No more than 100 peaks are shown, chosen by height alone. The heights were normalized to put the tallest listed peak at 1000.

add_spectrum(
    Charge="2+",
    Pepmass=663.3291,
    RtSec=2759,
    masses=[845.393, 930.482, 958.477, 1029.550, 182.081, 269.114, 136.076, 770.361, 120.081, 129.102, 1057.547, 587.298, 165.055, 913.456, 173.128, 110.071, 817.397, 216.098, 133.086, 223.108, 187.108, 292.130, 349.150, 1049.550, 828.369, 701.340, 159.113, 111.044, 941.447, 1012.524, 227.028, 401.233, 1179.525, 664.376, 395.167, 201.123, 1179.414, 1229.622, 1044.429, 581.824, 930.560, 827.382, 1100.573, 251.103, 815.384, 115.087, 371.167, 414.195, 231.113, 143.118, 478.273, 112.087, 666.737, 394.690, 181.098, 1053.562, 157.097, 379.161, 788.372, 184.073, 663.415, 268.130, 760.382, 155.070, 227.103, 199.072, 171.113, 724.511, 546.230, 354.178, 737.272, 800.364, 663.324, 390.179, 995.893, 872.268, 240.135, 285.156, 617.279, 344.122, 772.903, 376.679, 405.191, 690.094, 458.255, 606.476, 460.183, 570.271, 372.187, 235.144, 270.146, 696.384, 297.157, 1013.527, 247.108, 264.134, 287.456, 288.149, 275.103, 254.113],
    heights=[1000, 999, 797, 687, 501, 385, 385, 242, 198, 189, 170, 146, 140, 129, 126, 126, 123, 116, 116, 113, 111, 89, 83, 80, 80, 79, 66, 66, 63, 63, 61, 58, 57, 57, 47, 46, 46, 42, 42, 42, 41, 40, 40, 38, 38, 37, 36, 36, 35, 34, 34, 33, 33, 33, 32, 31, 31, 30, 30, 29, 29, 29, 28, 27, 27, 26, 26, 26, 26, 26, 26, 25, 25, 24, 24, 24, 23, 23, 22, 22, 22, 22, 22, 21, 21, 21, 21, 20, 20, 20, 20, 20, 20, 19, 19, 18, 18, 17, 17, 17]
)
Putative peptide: RMIGENSGLVSY
ID confidence: 99%
Other possibilities: nothing close
PTMs: none
Chemical formula: C56H92N16O19S
Calculated monoisotopic mass: 1324.6445 Da
Mass error: -0.7 ppm
Share of listed intensity explained: 66%
Backbone bonds with an ion: 10 of 11
From protein: EPM2A-interacting protein 1 (EPM2AIP1, Q7L775)
Species: Homo sapiens
Observed mass: 1324.644 Da
Fragment ions: [(845.393, "b8"), (930.482, "a9"), (958.477, "b9"), (1029.550, "a10"), (182.081, "y1"), (269.114, "y2"), (136.076, "Imm-Y"), (770.361, "b7-H2O"), (1057.547, "b10"), (587.298, "b5"), (817.397, "a8"), (187.108, "int VS"), (828.369, "b8-NH3"), (701.340, "b6"), (159.113, "int VS-CO"), (941.447, "b9-NH3"), (401.233, "b3"), (827.382, "b8-H2O"), (251.103, "y2-H2O"), (414.195, "b8-H2O^2"), (143.118, "int IG-CO"), (112.087, "Imm-R-NH3"), (394.690, "b7^2"), (788.372, "b7"), (760.382, "a7"), (171.113, "int IG"), (458.255, "b4"), (570.271, "b5-NH3"), (372.187, "int NSGL"), (288.149, "b2")]

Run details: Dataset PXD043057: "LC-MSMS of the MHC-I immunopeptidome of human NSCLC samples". Sample origin: Homo sapiens. The sample: material: lung tumor tissue; clinical group: non-small cell lung carcinoma; extract: MHC class I immunoprecipitation (W6/32), eluted peptides. Digestion: none; peptides measured without protease treatment. Analysis was carried out on orbitrap.